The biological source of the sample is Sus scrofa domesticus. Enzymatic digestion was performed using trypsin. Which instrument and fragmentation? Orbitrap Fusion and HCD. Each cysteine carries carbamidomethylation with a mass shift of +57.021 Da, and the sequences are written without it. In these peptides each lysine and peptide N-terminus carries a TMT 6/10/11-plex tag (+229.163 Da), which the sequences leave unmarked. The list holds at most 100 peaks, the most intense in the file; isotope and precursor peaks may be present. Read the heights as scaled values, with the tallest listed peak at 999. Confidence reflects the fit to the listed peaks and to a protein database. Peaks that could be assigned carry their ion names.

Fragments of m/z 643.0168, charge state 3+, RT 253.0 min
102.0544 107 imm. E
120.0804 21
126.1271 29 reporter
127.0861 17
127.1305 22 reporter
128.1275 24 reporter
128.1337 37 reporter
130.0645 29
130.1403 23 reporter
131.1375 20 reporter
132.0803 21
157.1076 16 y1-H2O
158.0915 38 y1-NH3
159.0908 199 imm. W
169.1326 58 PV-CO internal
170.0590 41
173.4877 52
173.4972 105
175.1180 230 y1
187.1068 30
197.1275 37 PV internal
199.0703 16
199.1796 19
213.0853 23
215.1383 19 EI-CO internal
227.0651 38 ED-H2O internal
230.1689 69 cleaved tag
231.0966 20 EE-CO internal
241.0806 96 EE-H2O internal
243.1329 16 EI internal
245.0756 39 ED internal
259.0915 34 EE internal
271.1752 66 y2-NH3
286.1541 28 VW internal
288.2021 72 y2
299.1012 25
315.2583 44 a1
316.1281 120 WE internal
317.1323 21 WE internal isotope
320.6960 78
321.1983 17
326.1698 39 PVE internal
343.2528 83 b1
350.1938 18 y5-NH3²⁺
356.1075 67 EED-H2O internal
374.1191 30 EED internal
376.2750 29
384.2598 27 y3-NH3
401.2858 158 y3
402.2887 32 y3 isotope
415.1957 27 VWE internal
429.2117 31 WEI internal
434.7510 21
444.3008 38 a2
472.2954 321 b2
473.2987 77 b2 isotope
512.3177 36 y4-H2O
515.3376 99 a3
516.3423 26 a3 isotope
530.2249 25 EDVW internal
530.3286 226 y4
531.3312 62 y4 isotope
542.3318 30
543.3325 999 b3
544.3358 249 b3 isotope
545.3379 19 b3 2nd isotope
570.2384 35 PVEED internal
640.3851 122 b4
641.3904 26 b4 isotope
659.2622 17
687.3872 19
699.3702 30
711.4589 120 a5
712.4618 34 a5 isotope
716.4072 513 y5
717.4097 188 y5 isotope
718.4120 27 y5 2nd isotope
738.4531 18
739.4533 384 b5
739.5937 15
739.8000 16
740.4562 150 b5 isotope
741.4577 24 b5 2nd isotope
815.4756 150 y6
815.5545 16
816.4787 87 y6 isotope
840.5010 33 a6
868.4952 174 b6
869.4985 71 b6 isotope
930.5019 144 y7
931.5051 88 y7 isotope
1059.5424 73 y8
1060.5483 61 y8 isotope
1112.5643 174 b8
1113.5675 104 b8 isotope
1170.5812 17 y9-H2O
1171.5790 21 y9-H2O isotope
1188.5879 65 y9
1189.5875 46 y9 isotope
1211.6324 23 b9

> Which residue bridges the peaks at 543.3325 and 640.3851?
Difference 97.0526, in line with proline (P) (residue mass 97.0528).

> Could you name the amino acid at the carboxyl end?
Residue: arginine (R).

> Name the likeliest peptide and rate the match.
LEAPVEEDVWEILR (confidence 99%)

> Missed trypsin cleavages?
No site was missed.

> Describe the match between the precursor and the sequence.
Theoretical m/z = 643.0173, thus error = -0.8 ppm.

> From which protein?
Myosin-binding protein C, cardiac-type (A0A8D1JYK6), residues 381 to 394 (not unique: other genes encoding it, 26).

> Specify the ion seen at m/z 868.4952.
m/z 868.4952 corresponds to b6, i.e. the first 6 residues (LEAPVE), charge 1+.